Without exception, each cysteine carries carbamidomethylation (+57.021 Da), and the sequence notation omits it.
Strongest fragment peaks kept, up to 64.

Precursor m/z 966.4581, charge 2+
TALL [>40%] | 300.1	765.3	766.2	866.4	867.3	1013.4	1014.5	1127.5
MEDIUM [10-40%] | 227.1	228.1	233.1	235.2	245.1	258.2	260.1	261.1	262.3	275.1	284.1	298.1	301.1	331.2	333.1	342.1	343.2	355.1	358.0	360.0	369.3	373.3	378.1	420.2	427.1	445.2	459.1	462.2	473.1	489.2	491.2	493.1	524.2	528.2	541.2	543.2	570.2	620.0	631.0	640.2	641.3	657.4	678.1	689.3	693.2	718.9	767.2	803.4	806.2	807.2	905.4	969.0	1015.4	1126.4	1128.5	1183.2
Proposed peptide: AIDFDDELFTPTFSASR [high]
Modified residues: none | Formula: C87H126N20O30 | Calculated monoisotopic mass: 1930.8949 Da | Intensity explained: 30% | Cleavages seen: 7 of 16 | Protein match: Citrate synthase 1 (citA, P39119) | Organism: Bacillus subtilis | Order not fixed by the main ion series: A1-D3, F4-E7, P11-F13, A15-R17
Peak identities:
y7: 765.3
y9: 1013.4
y8: 866.4
b3: 300.1
y7 M+1: 766.2
y2-NH3: 245.1
b7: 806.2
y10: 1126.4
y4: 420.2
y3: 333.1

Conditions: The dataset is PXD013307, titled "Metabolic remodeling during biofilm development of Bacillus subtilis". The sample comes from Bacillus subtilis subsp. subtilis NCIB 3610 = ATCC 6051 = DSM 10. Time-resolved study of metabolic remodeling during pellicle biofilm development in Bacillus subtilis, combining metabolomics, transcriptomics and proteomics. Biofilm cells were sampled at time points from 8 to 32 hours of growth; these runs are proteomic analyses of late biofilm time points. Sample conditions: strain: NCIB 3610; material: pellicle biofilm cells; time: 32 h. Cleaved with trypsin. MS/MS fragmentation: HCD. Fragment masses are of low resolution, good to about 0.5 m/z.